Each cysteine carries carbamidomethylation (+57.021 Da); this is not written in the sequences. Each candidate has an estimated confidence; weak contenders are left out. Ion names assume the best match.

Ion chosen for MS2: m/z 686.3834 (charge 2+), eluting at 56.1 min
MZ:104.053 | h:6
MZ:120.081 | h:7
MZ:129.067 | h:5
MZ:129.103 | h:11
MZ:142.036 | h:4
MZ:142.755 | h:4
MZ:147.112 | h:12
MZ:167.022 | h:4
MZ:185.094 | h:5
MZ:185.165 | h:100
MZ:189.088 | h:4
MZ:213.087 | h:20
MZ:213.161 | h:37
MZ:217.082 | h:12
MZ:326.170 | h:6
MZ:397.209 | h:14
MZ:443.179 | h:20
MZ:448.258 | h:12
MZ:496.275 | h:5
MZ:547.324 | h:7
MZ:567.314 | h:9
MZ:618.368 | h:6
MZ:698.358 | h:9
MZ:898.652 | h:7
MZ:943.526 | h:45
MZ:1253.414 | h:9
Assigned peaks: y1 at 147.112, y4 at 448.258, y5 at 547.324, y6 at 618.368, y9 at 943.526, b2 at 213.161, y1-H2O at 129.103, a2 at 185.165, int DP-CO at 185.094, int TD-CO at 189.088, int DP at 213.087, int TD at 217.082, int PDL at 326.170, int PDLA at 397.209, int PDLAV at 496.275, int PDLAVA at 567.314, imm. M at 104.053
Potential peptides:
1) VLTDPDLAVAMVK [firm]
Mods: none | Elemental formula: C61H106N14O19S | Precursor mass error: +3.1 ppm | Explained intensity: 82% | Backbone bonds with an ion: 6 of 12 | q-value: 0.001 | Protein match: Large ribosomal subunit protein bL25 (rplY, A0AA87TEQ7) | Position in protein: 169-181

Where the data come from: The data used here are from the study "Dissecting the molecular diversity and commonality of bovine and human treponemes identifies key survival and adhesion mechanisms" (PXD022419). Conditions of this sample: material: cell pellet. The digesting enzyme was trypsin. The instrument used was Q Exactive.